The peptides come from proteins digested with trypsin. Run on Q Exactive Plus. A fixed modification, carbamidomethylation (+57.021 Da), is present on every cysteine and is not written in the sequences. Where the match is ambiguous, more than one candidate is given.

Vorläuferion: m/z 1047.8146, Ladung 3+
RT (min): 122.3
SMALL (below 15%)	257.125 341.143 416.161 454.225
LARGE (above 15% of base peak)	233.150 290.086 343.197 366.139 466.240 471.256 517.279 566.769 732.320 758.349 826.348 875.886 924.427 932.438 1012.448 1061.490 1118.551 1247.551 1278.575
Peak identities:
| m/z | ion |
|---|---|
| 233.150 | y2 |
| 1118.551 | y10 |
| 1278.575 | y11 |
| 466.240 | b4 |
| 924.427 | b9 |
| 1061.490 | b10 |
| 566.769 | b11^2+ |
| 1247.551 | b12 |
| 732.320 | b14^2+ |
| 826.348 | b16^2+ |
| 875.886 | b17^2+ |
| 932.438 | b18^2+ |
| 1012.448 | b19^2+ |
| 343.197 | y3-H2O |
| 471.256 | y4-H2O |
| 257.125 | int(QQ) |
| 341.143 | int(PDAG) |
| 416.161 | int(CPTG) |
Potential peptides:
#1 RPPDAGGCLHADTDMGVLCPTGCTLQQTL, fairly high
Mods: only the fixed ones
Chemical formula: C128H209N39O45S4
Theoretical neutral mass: 3140.4148 Da
Peptide ends: one end was not made by the enzyme